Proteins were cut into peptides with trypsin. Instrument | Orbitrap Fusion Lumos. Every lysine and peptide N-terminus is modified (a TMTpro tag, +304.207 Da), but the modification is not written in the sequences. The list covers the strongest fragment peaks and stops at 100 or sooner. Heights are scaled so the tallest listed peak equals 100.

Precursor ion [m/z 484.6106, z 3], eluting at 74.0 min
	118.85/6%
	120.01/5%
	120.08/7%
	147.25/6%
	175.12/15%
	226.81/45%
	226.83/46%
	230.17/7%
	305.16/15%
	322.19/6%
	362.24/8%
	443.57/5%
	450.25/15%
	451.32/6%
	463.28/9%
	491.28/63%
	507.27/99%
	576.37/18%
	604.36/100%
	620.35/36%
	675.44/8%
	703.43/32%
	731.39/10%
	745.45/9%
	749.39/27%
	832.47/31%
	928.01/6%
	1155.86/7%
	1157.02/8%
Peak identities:
- b3, 604.36
- y5, 507.27
- b2, 491.28
- y6, 620.35
- b4, 703.43
- b5, 832.47
- y7, 749.39
- a3, 576.37
- y2-NH3, 305.16
- y4, 450.25
- y1, 175.12
- y7-H2O, 731.39
- a2, 463.28
- a4, 675.44
- b1, 362.24
- immonium F, 120.08
- y2, 322.19
Likeliest peptide: GELVEIGGAFR
Est. probability: 99%
Monoisotopic mass: 1450.8105 Da | Matched intensity: 76% | Backbone bonds with an ion: 9 of 10 | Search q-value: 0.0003